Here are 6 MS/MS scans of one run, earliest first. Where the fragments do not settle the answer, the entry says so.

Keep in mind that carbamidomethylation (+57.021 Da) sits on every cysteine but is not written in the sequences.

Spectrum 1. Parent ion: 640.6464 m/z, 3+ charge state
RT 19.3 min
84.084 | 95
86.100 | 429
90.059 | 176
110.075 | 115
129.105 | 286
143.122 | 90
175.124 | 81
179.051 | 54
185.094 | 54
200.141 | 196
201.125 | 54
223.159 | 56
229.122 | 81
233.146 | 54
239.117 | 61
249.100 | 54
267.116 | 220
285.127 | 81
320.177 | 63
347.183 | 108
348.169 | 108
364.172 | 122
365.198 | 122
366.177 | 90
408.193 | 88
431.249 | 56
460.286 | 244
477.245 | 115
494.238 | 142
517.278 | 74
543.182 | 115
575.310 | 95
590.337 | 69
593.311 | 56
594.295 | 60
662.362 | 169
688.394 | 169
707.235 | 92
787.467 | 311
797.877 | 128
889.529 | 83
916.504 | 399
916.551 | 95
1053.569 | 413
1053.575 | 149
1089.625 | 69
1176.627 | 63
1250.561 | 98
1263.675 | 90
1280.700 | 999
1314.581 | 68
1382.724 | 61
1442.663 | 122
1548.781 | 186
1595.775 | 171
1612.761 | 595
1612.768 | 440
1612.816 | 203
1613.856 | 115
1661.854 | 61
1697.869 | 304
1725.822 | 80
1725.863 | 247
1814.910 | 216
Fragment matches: none made
Peptide: no peptide assigned
Observed mass: 1918.917 Da

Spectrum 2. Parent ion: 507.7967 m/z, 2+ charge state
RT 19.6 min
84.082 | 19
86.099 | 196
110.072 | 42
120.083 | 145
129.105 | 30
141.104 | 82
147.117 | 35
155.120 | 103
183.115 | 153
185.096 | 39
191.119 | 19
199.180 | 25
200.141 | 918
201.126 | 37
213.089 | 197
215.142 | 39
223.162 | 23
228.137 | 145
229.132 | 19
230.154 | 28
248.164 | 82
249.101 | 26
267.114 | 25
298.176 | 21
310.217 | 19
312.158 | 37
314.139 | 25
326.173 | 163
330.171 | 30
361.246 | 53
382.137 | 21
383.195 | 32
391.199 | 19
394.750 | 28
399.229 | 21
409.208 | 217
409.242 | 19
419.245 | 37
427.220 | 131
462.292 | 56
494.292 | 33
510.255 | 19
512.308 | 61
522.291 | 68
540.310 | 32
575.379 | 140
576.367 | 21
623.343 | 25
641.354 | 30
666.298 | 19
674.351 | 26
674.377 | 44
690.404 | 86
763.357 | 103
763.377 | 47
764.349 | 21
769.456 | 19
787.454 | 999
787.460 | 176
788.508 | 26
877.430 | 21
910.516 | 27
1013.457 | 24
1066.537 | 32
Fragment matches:
- 248.164: y2
- 361.246: y3
- 462.292: y4
- 575.379: y5
- 690.404: y6
- 787.454: y7
- 228.137: b2
- 230.154: y2-H2O
- 769.456: y7-H2O
- 200.141: a2
- 213.089: internal PD
- 326.173: internal IPD
- 427.220: internal PDLT
- 641.354: internal PDLTIT
- 84.082: immonium K-NH3
- 86.099: immonium L/I
Peptide: NIPDLTITK, firm, 99%
Modified residues: none
Theoretical neutral mass: 1013.5757 Da
Protein match: Ig-like domain-containing protein (MS3_00010303, A0A095C0B6)
Observed mass: 1013.579 Da

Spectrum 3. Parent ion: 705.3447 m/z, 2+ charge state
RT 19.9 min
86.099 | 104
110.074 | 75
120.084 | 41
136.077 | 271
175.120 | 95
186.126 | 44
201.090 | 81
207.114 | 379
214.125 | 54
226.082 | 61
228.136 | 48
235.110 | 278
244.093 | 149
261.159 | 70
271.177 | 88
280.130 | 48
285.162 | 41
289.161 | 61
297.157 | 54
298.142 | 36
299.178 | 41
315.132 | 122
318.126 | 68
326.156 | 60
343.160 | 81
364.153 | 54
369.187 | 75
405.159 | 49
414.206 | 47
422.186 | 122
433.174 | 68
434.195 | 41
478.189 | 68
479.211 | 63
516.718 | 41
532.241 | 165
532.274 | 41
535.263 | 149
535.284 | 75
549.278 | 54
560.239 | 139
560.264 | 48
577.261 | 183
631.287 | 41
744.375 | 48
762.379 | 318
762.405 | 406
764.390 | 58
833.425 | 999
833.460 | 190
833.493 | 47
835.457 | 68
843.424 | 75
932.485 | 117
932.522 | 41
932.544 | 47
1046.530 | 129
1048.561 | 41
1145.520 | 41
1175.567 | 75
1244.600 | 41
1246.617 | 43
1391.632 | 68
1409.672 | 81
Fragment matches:
- 175.120: y1
- 422.186: y3
- 535.263: y4
- 762.405: y7
- 833.425: y8
- 932.485: y9
- 1046.530: y10
- 1175.567: y11
- 1246.617: y12
- 235.110: b2
- 364.153: b3
- 478.189: b4
- 577.261: b5
- 318.126: y2-NH3
- 405.159: y3-NH3
- 744.375: y7-H2O
- 560.239: b5-NH3
- 207.114: a2
- 1409.672: precursor
- 226.082: internal EN-H2O
- 244.093: internal EN
- 315.132: internal AEN
- 343.160: internal ENV
- 86.099: immonium L/I
- 136.077: immonium Y
Peptide: YAENVAGGILSCR, firm, 99%
Modified residues: only the fixed ones
Theoretical neutral mass: 1408.6769 Da
Protein match: Ig-like domain-containing protein (MS3_00010303, A0A095C0B6)
Observed mass: 1408.675 Da

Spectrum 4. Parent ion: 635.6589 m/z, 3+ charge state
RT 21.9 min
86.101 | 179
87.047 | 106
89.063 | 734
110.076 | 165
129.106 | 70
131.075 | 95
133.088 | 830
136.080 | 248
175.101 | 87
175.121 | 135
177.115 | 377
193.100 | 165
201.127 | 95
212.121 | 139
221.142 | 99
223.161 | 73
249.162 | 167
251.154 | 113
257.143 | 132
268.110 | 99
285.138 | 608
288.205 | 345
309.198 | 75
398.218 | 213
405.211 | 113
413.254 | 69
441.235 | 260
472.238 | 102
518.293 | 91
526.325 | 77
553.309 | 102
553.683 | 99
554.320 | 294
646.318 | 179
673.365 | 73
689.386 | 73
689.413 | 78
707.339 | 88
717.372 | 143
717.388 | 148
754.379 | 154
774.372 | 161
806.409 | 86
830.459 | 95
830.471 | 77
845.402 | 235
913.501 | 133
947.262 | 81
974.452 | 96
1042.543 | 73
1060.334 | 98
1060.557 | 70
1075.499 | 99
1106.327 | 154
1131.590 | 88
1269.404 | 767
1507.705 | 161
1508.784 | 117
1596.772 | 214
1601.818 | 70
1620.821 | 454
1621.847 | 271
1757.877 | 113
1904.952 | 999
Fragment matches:
- 175.121: y1
- 673.365: y5
- 754.379: y12^2
- 1620.821: y13
- 1757.877: y14
- 285.138: b2
- 398.218: b3
- 257.143: a2
- 1904.952: precursor
Peptide: FHLYLTEAQENDLRR, good, 90%
Modified residues: none
Theoretical neutral mass: 1903.9541 Da
Protein match: Fructose-bisphosphate aldolase (MS3_00007394, A0A095AKM1)
Observed mass: 1903.955 Da

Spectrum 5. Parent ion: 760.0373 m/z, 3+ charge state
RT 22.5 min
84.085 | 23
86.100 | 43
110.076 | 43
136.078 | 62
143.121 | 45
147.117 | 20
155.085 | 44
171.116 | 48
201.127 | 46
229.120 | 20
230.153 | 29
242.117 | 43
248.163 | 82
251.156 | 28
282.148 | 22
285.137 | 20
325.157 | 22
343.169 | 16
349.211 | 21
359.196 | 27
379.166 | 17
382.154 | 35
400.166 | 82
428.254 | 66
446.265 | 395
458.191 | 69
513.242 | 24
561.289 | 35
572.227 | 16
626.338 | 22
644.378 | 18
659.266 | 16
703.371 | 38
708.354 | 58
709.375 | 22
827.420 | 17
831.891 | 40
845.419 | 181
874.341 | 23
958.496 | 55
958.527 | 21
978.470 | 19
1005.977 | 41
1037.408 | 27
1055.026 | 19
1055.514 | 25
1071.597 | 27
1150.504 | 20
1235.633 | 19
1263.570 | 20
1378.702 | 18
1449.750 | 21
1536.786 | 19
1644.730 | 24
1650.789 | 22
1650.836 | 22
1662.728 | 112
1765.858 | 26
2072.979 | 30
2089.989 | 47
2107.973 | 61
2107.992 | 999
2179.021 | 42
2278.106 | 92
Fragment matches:
- 248.163: y2
- 349.211: y3
- 446.265: y4
- 561.289: y5
- 708.354: y6
- 845.419: y7
- 958.496: y8
- 1071.597: y9
- 1449.750: y12
- 1536.786: y13
- 1650.789: y14
- 1765.858: y15
- 1005.977: y18^2
- 2107.992: y19
- 2179.021: y20
- 230.153: y2-H2O
- 428.254: y4-H2O
- 827.420: y7-H2O
- 2089.989: y19-H2O
- 2278.106: precursor
- 285.137: internal HF
- 379.166: internal SQY
- 400.166: internal HFD
- 458.191: internal PGSTD
- 136.078: immonium Y
Peptide: VAPGSTDNSSQYLIHFDPTTK, firm, 99%
Modified residues: none
Theoretical neutral mass: 2277.0913 Da
Observed mass: 2277.090 Da

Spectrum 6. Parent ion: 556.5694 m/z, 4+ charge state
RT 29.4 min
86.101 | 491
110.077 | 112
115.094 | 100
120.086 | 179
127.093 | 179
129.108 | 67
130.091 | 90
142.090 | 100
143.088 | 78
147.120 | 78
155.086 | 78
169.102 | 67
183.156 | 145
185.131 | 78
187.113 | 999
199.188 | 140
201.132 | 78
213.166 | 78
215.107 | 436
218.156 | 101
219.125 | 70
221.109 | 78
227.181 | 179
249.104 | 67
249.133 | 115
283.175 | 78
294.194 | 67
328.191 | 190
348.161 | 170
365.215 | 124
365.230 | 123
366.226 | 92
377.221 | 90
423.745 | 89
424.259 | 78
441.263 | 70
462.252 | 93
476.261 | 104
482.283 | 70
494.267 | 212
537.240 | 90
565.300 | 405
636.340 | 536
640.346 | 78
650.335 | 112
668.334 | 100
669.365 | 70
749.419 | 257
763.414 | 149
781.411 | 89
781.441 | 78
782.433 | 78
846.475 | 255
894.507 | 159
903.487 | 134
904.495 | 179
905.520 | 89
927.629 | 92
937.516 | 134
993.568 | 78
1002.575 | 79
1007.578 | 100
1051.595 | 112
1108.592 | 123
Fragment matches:
- 365.215: y3
- 494.267: y4
- 565.300: y5
- 636.340: y6
- 749.419: y7
- 846.475: y8
- 423.745: y8^2
- 903.487: y9
- 1002.575: y10
- 328.191: b3
- 441.263: b4
- 1108.592: b10
Peptide: DVLLSTQHTLLVGPLAAEFAK, firm, 99%
Modified residues: none
Theoretical neutral mass: 2222.2311 Da
Protein match: Putative N(4)-(Beta-N-acetylglucosaminyl)-L-asparaginase (MS3_00002003, A0A095AMV1)
Observed mass: 2222.248 Da

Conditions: Sample organism: Schistosoma haematobium. Digestion was done with trypsin. What were the spectra measured on? TripleTOF 5600.